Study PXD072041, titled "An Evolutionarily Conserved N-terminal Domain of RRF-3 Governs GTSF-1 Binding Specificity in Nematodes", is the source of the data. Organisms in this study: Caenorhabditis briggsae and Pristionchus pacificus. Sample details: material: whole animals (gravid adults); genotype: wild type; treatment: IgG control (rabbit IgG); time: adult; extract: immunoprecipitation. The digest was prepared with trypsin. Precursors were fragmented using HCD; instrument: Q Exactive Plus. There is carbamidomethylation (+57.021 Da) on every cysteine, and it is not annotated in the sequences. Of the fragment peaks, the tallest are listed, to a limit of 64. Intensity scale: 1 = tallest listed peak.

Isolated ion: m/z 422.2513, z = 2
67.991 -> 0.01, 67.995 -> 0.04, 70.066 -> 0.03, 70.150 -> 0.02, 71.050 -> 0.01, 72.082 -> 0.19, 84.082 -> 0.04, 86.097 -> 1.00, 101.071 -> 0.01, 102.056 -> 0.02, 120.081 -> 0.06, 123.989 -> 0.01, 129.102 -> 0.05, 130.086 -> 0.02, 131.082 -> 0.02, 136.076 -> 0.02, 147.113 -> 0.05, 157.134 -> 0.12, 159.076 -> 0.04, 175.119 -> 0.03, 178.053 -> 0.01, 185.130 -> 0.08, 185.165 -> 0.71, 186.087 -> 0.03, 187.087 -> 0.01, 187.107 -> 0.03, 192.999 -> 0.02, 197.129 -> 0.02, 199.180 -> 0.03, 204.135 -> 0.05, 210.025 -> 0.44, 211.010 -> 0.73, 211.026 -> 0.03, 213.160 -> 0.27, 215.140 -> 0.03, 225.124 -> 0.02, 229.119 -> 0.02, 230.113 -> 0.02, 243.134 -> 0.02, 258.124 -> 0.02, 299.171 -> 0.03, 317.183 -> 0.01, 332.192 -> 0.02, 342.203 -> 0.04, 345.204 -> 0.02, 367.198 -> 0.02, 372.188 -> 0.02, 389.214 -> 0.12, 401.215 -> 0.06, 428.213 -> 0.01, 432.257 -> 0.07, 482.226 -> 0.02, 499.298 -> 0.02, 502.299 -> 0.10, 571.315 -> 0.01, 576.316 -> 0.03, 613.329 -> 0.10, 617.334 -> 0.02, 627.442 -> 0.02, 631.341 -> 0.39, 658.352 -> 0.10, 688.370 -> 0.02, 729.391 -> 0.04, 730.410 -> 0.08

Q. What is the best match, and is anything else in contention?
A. LVEIGQGK
Match confidence: very strong, 99%

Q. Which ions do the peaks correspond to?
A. 147.11 is y1, 204.14 is y2, 332.19 is y3, 389.21 is y4, 502.30 is y5, 631.34 is y6, 730.41 is y7, 213.16 is b2, 342.20 is b3, 129.10 is y1-H2O, 130.09 is y1-NH3, 187.11 is y2-NH3, 372.19 is y4-NH3, 613.33 is y6-H2O, 185.17 is a2, 186.09 is GQ internal, 215.14 is EI-CO internal, 225.12 is EI-H2O internal, 229.12 is VE internal, 243.13 is EI internal, 299.17 is IGQ internal, 428.21 is EIGQ internal, 72.08 is Imm-V, 84.08 is Imm-K-NH3, 86.10 is Imm-L/I, 101.07 is Imm-Q, 102.06 is Imm-E

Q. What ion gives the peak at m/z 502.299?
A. m/z 502.299 corresponds to y5, i.e. the last 5 residues (IGQGK), charge 1+.

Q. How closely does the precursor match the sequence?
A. By calculation the m/z is 422.2504, which means an error of +2.2 ppm.